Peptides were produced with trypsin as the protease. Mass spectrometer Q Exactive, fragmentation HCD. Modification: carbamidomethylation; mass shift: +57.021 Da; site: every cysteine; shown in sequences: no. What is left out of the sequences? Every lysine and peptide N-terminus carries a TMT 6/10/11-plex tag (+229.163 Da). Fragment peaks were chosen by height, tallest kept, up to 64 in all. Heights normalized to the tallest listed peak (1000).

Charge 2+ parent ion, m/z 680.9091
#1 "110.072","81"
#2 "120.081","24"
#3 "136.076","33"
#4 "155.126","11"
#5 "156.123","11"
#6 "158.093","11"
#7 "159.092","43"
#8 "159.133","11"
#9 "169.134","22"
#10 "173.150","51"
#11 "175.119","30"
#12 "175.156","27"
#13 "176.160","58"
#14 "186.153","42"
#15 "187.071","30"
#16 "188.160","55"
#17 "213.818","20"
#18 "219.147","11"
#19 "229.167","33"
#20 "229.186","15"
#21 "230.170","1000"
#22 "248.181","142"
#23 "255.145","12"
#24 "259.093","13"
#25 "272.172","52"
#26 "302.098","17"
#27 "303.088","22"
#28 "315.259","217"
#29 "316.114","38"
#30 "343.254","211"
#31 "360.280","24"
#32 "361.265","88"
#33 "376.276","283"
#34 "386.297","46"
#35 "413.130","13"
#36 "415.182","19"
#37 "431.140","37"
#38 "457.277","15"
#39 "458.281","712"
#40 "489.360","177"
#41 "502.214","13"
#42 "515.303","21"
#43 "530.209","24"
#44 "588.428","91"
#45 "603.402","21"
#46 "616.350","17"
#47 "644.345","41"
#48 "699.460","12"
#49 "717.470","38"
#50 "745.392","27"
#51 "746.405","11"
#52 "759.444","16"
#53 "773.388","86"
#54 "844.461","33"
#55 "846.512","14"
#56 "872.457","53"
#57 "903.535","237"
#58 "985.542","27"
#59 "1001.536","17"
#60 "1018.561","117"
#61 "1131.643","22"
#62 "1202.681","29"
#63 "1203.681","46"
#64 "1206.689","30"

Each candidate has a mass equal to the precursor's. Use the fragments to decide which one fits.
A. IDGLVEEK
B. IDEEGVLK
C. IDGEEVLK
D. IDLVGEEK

Chosen: C (IDGEEVLK). Count the b and y ions that match: 8 for A, 10 for B, 14 for C and 6 for D.

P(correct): 0.99
Matched peaks: 230.17 whole tag, 458.28 b2, 376.28 y1, 903.54 y6, 315.26 a1, 343.25 b1, 489.36 y2, 1018.56 y7, 588.43 y3, 773.39 b5, 872.46 b6, 644.35 b4, 316.11 GEE internal, 717.47 y4, 431.14 DGEE internal, 844.46 a6, 187.07 GE internal, 745.39 a5, 985.54 b7, 515.30 b3, 415.18 GEEV internal, 616.35 a4, 1001.54 y7-NH3, 302.10 DGE internal, 846.51 y5, 259.09 EE internal, 699.46 y4-H2O